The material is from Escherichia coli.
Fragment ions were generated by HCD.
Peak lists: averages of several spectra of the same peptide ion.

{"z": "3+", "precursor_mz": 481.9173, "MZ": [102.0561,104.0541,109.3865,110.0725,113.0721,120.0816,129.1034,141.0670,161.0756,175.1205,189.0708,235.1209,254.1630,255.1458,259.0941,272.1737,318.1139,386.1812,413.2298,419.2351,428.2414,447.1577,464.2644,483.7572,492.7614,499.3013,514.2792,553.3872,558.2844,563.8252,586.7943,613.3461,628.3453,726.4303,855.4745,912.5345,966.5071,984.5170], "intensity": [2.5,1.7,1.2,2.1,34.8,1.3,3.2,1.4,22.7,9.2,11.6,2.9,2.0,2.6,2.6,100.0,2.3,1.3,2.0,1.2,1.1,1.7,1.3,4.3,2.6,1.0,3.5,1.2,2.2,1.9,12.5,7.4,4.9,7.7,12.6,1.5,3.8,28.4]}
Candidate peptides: {"GMEEIVKNRDPR": "good"}
Modifications: none; Theoretical neutral mass: 1442.7300 Da; Intensity explained: 60%; Bond coverage: 5 of 11; Protein match: Hydrogenase-2 large chain (hybC, P0ACE0); Position in protein: 40-51; Taxon: Escherichia coli
Fragment annotation: 102.06 immonium E; 104.05 immonium M; 161.08 a2; 175.12 y1; 189.07 b2; 254.16 y2-H2O; 255.15 y2-NH3; 259.09 internal EE; 272.17 y2; 318.11 b3; 386.18 internal NRD; 419.24 y10+++; 447.16 b4; 499.30 y8++; 514.28 internal KNRD; 563.83 y9++; 586.79 b10++; 628.35 y10++